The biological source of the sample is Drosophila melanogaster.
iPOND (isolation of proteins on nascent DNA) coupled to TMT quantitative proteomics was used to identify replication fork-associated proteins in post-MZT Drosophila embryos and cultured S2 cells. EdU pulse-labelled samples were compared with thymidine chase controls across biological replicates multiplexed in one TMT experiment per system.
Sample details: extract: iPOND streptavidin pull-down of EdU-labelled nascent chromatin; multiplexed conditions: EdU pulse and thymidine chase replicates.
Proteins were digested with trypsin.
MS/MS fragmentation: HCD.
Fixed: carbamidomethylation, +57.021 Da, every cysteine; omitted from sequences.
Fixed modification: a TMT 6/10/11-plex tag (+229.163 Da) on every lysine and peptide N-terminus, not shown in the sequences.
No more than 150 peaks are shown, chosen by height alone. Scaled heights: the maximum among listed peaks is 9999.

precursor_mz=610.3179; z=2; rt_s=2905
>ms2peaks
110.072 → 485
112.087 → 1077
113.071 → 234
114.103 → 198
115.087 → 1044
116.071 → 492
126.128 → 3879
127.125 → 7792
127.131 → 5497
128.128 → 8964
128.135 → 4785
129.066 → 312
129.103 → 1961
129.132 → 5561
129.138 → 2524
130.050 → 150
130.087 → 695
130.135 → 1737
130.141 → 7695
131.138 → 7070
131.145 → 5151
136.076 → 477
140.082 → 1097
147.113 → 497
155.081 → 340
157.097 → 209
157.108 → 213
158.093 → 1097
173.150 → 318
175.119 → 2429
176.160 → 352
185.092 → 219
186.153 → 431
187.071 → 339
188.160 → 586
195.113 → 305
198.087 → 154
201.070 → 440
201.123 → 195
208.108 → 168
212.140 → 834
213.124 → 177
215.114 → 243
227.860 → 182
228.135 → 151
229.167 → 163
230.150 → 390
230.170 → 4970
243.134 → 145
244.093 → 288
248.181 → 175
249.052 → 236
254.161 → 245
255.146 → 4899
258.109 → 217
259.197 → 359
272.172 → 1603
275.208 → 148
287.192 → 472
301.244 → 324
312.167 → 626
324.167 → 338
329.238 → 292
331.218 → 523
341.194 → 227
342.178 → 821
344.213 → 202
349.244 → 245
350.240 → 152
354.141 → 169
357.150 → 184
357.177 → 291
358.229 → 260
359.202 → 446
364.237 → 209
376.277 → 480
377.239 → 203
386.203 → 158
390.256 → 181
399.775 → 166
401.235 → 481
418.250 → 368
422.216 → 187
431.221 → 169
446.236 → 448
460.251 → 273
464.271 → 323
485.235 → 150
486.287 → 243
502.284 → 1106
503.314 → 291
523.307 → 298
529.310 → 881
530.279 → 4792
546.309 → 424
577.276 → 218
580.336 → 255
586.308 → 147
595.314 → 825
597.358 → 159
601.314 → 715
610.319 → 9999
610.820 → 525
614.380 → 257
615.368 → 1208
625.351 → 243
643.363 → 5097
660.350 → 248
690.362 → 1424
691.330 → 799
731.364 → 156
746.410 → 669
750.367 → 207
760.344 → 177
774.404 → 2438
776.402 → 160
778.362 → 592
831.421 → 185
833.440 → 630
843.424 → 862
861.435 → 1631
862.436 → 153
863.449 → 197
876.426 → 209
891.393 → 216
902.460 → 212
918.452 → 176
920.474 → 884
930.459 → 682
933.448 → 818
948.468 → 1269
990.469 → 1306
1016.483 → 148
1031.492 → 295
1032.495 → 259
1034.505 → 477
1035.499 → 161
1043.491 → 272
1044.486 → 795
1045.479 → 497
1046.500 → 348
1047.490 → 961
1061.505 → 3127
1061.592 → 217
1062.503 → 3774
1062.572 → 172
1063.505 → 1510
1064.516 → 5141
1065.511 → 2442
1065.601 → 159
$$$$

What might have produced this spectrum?
GGGELMSSPR
Match probability: 99%

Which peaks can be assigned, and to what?
y1 at 175.119, y2 at 272.172, y3 at 359.202, y4 at 446.236, y5 at 577.276, y6 at 690.362, y8 at 876.426, y9 at 933.448, b1 at 287.192, b2 at 344.213, b3 at 401.235, b4 at 530.279, b5 at 643.363, b6 at 774.404, b7 at 861.435, b8 at 948.468, y1-H2O at 157.108, y1-NH3 at 158.093, y2-H2O at 254.161, y2-NH3 at 255.146, y3-H2O at 341.194, y3-NH3 at 342.178, b5-H2O at 625.351, b7-H2O at 843.424, b8-H2O at 930.459, a1 at 259.197, a4 at 502.284, a5 at 615.368, a6 at 746.410, a7 at 833.440, a8 at 920.474, precursor-H2O 2+ at 601.314, precursor 2+ at 610.319, internal-SP-CO at 157.097, internal-SP at 185.092, internal-GE at 187.071, internal-EL at 243.134, internal-GGE at 244.093, internal-GGEL at 357.177, R-NH3 immonium at 112.087, cleaved tag at 230.170, reporter at 126.128, reporter at 127.125, reporter at 127.131, reporter at 128.128, reporter at 128.135, reporter at 129.132, reporter at 129.138, reporter at 130.135, reporter at 130.141, reporter at 131.138, reporter at 131.145, precursor 2+ iso1 at 610.820, b7 iso1 at 862.436